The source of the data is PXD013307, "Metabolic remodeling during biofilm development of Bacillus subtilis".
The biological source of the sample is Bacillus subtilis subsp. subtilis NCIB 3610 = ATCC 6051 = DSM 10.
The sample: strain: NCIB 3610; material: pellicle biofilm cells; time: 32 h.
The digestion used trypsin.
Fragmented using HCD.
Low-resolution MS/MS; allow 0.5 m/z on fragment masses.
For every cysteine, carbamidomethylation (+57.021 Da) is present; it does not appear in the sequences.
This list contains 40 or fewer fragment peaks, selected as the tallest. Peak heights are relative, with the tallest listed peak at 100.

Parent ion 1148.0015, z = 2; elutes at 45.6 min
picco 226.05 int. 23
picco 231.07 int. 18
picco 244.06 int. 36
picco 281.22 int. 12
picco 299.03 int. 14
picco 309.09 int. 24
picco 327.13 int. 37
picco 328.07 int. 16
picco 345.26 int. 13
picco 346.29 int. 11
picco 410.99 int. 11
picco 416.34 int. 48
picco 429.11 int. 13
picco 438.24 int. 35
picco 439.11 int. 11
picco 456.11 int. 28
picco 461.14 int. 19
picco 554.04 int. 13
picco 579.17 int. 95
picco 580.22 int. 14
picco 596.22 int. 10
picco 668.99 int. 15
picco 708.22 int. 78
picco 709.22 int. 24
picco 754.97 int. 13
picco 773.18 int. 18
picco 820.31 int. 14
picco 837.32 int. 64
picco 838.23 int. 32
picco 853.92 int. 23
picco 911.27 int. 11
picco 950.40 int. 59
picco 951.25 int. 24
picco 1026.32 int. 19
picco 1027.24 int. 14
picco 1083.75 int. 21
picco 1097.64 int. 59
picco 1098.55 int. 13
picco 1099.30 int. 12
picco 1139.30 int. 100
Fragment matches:
- y3, 416.34
- y4, 579.17
- y5, 708.22
- y6, 837.32
- y7, 950.40
- y8, 1097.64
- y13²⁺, 853.92
- y14²⁺, 911.27
- y16²⁺, 1026.32
- y17²⁺, 1083.75
- b2, 244.06
- b3, 345.26
- y6-NH3, 820.31
- b2-H2O, 226.05
- b3-H2O, 327.13
- b4-H2O, 456.11
- b7-H2O, 773.18
- prec-H2O²⁺, 1139.30
- y4 M+1, 580.22
- y5 M+1, 709.22
- y6 M+1, 838.23
- y7 M+1, 951.25
- y8 M+1, 1098.55
Candidate peptides:
  ENTEDDSYDEFLEEYRLK (99%)
Mods: none
Calculated mass: 2293.9863 Da
Share of listed intensity explained: 77%
Cleavages seen: 11 of 17
Source protein: Chaperone protein HtpG (htpG, P46208)
Protein positions: 175-192
Protein's organism: Bacillus subtilis
Order taken from the database: D6-E10, R16-K18